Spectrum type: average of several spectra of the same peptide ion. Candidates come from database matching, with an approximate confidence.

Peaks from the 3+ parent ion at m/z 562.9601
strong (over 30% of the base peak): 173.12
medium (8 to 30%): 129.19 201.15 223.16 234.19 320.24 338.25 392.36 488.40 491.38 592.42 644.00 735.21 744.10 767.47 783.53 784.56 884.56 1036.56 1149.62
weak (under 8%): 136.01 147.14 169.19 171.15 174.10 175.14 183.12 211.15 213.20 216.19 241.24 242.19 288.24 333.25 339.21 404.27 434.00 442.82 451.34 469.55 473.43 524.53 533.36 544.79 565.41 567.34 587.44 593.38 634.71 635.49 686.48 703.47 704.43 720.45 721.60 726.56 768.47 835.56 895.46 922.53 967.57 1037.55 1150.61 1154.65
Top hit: SISIHLNSDQTSAVSK (secure)
Molecular formula: C70H119N21O27
Cleavages seen: 13 of 15
Order taken from the database: S1-I2, S8-D9
Assigned peaks: 129.19 (y1-H2O) | 147.14 (y1) | 173.12 (a2) | 183.12 (b2-H2O) | 201.15 (b2) | 216.19 (y2-H2O) | 234.19 (y2) | 288.24 (b3) | 333.25 (y3) | 404.27 (y4) | 491.38 (y5) | 592.42 (y6) | 593.38 (y6 isotope) | 644.00 (y12(2+)) | 703.47 (y7-NH3) | 704.43 (y7-NH3 isotope) | 720.45 (y7) | 721.60 (y7 isotope) | 744.10 (y14(2+)) | 922.53 (y9) | 967.57 (b9) | 1036.56 (y10) | 1037.55 (y10 isotope) | 1149.62 (y11) | 1150.61 (y11 isotope)

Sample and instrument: Organism(s): Zea mays. The data were collected using HCD fragmentation. Fragment m/z values are accurate only to about 0.5.